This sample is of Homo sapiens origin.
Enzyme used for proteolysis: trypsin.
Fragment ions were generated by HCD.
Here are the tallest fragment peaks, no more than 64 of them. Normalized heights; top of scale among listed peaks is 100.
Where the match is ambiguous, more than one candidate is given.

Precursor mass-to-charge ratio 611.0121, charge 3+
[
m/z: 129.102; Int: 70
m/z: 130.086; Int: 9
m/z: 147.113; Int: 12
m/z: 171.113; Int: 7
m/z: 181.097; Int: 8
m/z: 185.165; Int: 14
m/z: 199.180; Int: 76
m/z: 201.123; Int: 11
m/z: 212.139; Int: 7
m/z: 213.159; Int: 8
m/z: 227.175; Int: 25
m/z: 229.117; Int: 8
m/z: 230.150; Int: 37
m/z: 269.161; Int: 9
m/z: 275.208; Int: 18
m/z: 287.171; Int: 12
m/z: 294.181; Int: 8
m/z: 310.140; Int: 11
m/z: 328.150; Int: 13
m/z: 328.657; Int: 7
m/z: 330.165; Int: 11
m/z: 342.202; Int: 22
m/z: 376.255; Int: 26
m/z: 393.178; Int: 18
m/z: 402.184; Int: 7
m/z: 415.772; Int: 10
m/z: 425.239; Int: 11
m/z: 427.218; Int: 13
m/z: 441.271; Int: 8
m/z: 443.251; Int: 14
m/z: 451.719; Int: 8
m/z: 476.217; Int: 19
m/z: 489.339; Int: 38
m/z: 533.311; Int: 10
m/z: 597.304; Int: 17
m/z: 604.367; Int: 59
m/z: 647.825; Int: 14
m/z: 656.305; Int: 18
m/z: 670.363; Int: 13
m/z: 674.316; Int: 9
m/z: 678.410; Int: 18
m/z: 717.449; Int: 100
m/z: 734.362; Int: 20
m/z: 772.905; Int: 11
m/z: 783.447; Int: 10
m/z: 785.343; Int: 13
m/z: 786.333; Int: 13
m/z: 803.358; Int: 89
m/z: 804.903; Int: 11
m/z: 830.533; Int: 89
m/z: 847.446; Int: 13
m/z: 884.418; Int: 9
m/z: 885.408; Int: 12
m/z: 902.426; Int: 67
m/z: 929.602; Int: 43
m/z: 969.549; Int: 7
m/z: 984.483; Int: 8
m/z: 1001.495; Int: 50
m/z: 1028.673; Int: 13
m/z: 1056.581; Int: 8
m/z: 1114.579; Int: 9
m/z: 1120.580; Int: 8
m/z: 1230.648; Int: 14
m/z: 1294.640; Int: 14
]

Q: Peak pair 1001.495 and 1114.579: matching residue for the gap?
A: The difference is 113.084, which corresponds to leucine or isoleucine (L/I), residue mass 113.084.

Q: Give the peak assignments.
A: 147.113 = y1; 275.208 = y2; 376.255 = y3; 489.339 = y4; 604.367 = y5; 717.449 = y6; 830.533 = y7; 415.772 = y7++; 929.602 = y8; 1028.673 = y9; 678.410 = y12++; 476.217 = b4; 674.316 = b6; 803.358 = b7; 402.184 = b7++; 902.426 = b8; 451.719 = b8++; 1001.495 = b9; 1114.579 = b10; 129.102 = y1-H2O; 130.086 = y1-NH3; 656.305 = b6-H2O; 328.657 = b6-H2O++; 785.343 = b7-H2O; 786.333 = b7-NH3; 393.178 = b7-H2O++; 884.418 = b8-H2O; 885.408 = b8-NH3; 185.165 = int VI-CO; 199.180 = int IL-CO; 201.123 = int EV-CO; 212.139 = int TK-H2O; 213.159 = int VI; 227.175 = int IL; 229.117 = int EV; 230.150 = int TK; 310.140 = int EPT-H2O; 328.150 = int EPT; 330.165 = int TEV; 342.202 = int ILD; 427.218 = int PTEV; 441.271 = int EVVI; 443.251 = int LDIT

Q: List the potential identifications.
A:
1. KMSEPTEVVILDITKK	very strong, 99%

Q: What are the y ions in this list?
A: y1, y2, y3, y4, y5, y6, y7, y8, y9 and y12.

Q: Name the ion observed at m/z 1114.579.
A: m/z 1114.579 is labelled b10, which refers to the first 10 residues (KMSEPTEVVI), charge 1+.

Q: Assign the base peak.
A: For m/z 717.449, the assignment is y6: the last 6 residues (LDITKK), charge 1+.

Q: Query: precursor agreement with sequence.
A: A theoretical m/z of 611.0130 puts the error at -1.5 ppm.